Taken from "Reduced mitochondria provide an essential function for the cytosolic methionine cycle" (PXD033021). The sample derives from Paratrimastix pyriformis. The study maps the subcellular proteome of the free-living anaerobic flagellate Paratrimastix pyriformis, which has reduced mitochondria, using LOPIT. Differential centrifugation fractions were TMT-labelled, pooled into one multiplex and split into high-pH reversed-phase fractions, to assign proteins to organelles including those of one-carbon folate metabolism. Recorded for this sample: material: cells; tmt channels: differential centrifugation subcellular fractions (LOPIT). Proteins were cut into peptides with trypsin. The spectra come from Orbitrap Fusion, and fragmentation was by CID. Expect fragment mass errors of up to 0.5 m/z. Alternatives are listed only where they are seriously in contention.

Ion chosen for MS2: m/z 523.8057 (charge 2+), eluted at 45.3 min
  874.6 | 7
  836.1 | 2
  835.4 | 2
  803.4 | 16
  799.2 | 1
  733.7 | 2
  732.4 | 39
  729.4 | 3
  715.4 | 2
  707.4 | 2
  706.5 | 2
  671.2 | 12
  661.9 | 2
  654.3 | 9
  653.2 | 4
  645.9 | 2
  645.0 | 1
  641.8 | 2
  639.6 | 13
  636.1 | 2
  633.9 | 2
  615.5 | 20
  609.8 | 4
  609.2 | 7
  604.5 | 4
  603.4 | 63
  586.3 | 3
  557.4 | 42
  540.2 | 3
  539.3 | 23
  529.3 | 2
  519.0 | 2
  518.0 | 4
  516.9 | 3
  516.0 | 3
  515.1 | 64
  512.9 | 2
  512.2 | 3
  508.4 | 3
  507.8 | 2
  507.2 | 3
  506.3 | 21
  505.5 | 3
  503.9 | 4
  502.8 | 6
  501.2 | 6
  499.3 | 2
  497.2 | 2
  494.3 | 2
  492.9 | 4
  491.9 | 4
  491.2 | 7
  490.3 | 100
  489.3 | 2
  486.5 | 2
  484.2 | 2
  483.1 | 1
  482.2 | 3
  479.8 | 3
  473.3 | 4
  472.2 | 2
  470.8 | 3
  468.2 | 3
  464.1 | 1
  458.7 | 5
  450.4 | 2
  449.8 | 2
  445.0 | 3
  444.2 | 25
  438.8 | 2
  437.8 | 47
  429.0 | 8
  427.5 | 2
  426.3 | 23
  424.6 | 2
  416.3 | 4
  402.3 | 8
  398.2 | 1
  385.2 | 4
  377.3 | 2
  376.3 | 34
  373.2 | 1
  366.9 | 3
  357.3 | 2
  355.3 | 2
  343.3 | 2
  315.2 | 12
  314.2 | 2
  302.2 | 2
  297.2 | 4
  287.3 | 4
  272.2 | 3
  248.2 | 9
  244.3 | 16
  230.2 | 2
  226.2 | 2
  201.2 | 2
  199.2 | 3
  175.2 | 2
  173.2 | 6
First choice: TAAAELNK[TMT6plex] - very high
Modifications: a TMT 6/10/11-plex tag on K8
Elemental formula: C42[13C]4H80N11[15N]O15
Theoretical neutral mass: 1045.5971 Da
Mass error: -0.2 ppm
Precursor neutral mass: 1045.597 Da
Explained peaks:
- b2, 173.2
- b3, 244.3
- b4-H2O, 297.2
- b4, 315.2
- y1, 376.3
- y1 isotope, 377.3
- a5, 416.3
- b5-H2O, 426.3
- y6-H2O++, 429.0
- y6++, 437.8
- b5, 444.2
- y2, 490.3
- y2 isotope, 491.2
- prec-H2O++, 515.1
- a6, 529.3
- b6-H2O, 539.3
- b6-H2O isotope, 540.2
- b6, 557.4
- y3, 603.4
- y3 isotope, 604.5
- b7-NH3, 654.3
- b7, 671.2
- y4-NH3, 715.4
- y4, 732.4
- y5, 803.4
- y6, 874.6